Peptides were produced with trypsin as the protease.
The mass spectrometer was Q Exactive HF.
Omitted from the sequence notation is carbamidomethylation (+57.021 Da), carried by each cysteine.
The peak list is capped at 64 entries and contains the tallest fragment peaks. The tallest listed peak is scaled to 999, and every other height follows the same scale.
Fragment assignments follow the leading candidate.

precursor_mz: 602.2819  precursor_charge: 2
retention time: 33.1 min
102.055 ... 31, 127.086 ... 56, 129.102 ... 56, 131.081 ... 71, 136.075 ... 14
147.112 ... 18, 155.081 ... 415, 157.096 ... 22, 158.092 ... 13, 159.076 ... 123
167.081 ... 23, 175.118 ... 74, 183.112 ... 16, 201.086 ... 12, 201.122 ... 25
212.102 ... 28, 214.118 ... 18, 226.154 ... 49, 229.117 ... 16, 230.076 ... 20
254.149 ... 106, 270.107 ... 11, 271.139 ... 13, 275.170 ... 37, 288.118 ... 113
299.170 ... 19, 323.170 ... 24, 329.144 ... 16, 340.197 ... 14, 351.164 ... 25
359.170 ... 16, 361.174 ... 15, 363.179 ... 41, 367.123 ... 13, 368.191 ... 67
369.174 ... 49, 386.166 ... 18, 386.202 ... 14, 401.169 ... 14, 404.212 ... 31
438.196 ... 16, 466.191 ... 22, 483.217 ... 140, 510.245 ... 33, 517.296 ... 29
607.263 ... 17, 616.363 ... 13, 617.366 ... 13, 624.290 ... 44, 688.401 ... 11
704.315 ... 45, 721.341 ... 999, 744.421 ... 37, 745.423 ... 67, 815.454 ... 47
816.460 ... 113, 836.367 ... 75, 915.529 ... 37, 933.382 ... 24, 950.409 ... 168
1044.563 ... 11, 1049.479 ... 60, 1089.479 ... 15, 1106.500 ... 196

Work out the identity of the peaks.
175.118: y1, 363.179: y3, 510.245: y4, 624.290: y5, 721.341: y6, 361.174: y6++, 836.367: y7, 950.409: y8, 1049.479: y9, 1106.500: y10, 155.081: b2, 254.149: b3, 368.191: b4, 483.217: b5, 158.092: y1-NH3, 607.263: y5-NH3, 704.315: y6-NH3, 933.382: y8-NH3, 1089.479: y10-NH3, 351.164: b4-NH3, 466.191: b5-NH3, 127.086: a2, 226.154: a3, 340.197: a4, 129.102: int GV-CO, 157.096: int GV, 212.102: int PN, 214.118: int VN, 230.076: int ND, 271.139: int GVN, 329.144: int VND, 359.170: int PNF, 386.166: int GVND

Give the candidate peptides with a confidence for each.
PGVNDPNFGMR
Chance of being right: 99%

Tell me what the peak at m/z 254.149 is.
The peak at m/z 254.149 is b3: the first 3 residues (PGV), charge 1+.

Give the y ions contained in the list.
y1, y3, y4, y5, y6, y7, y8, y9 and y10.

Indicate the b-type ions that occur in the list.
b2, b3, b4 and b5.

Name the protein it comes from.
LOW QUALITY PROTEIN: scavenger receptor cysteine-rich domain superfamily protein-like (LOC116287676, A0A6P8H440, Actinia tenebrosa), residues 828 to 838; it is shared, with other genes numbering 3.